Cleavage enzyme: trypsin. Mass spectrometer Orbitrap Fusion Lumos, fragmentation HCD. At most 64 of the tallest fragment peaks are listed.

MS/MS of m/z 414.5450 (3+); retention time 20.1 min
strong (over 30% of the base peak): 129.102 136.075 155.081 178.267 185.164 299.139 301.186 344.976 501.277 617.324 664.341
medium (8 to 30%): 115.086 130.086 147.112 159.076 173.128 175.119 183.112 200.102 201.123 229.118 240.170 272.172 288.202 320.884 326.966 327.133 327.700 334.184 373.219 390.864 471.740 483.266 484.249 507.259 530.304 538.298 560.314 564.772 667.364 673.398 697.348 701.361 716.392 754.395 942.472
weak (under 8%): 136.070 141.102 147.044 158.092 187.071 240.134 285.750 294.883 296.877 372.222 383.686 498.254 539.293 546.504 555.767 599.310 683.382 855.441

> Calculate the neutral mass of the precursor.
That works out to 1240.613 Da: (m/z − 1.00728) × 3.

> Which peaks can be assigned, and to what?
158.092 -> y1-NH3, 175.119 -> y1, 201.123 -> a2, 229.118 -> b2, 288.202 -> y2, 334.184 -> y5^2, 471.740 -> y8^2, 498.254 -> y9-H2O^2, 507.259 -> y9^2, 530.304 -> y4, 555.767 -> y10-H2O^2, 564.772 -> y10^2, 667.364 -> y5, 754.395 -> y6, 855.441 -> y7, 942.472 -> y8

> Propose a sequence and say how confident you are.
#1 LDASTSHQNLR (99%)